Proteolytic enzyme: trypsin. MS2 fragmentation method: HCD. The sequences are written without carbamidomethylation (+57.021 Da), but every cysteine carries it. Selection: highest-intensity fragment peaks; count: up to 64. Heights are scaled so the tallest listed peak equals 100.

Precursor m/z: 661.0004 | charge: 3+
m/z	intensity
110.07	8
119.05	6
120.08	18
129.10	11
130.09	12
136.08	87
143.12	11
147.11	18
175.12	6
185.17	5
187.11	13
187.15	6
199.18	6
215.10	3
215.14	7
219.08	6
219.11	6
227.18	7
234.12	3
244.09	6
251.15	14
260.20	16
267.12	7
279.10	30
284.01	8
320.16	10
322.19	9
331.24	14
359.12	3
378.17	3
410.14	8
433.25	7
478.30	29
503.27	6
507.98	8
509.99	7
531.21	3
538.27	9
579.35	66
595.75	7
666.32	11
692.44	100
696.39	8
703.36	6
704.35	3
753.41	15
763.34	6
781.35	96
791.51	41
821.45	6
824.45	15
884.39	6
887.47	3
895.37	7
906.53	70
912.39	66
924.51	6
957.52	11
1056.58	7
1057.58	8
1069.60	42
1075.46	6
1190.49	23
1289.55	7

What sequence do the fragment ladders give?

At charge 3+, a precursor m/z of 661.0004 gives a neutral mass of 1979.979 Da.

y ladder as read from the C-terminus, with water plus a proton (19.018) as the base:
y1 147.11: +128.09 = K
y2 260.20: +113.09 = L/I
y3 331.24: +71.04 = A
y4 478.30: +147.06 = F
y5 579.35: +101.05 = T
y6 692.44: +113.09 = L/I
y7 791.51: +99.07 = V
y8 906.53: +115.02 = D
y9 1069.60: +163.07 = Y
From the final y ion to the whole peptide (MH+): 911.39 = a stretch of undetermined residues

The b series goes from the N-terminus, and its starting value is a proton (1.007):
b2 251.15: +250.14 = possibly H + L/I
b3 322.19: +71.04 = A
b5 538.27: +216.08 = possibly D + T, or E + S
b6 666.32: +128.05 = Q
b7 781.35: +115.03 = D
b8 912.39: +131.04 = M
b9 1075.46: +163.07 = Y
b10 1190.49: +115.03 = D
b11 1289.55: +99.06 = V

So far the sequence reads {250.14}A{216.08}QDMYDVLTFALK, with masses in place of the unread parts. Leu and Ile weigh the same, so both are written L.

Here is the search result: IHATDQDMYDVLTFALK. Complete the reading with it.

250.14 = IH (calculated 250.143)
216.08 = TD (calculated 216.075)
The peptide's calculated mass is 1979.966 Da.

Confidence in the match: 99%
Fragment matches: 110.07 Imm-H, 120.08 Imm-F, 129.10 y(1)-H2O, 130.09 y(1)-NH3, 136.08 Imm-Y, 147.11 y(1), 187.11 DV-CO internal, 187.15 LT-CO internal, 215.10 DV internal, 215.14 LT internal, 219.11 FA internal, 244.09 DQ internal, 251.15 b(2), 260.20 y(2), 279.10 YD internal, 320.16 TFA internal, 322.19 b(3), 331.24 y(3), 359.12 DQD internal, 378.17 YDV internal, 410.14 DMY internal, 433.25 LTFA internal, 478.30 y(4), 538.27 b(5), 579.35 y(5), 595.75 b(10)^2, 666.32 b(6), 692.44 y(6), 763.34 b(7)-H2O, 781.35 b(7), 791.51 y(7), 895.37 b(8)-NH3, 906.53 y(8), 912.39 b(8), 1069.60 y(9), 1075.46 b(9), 1190.49 b(10), 1289.55 b(11)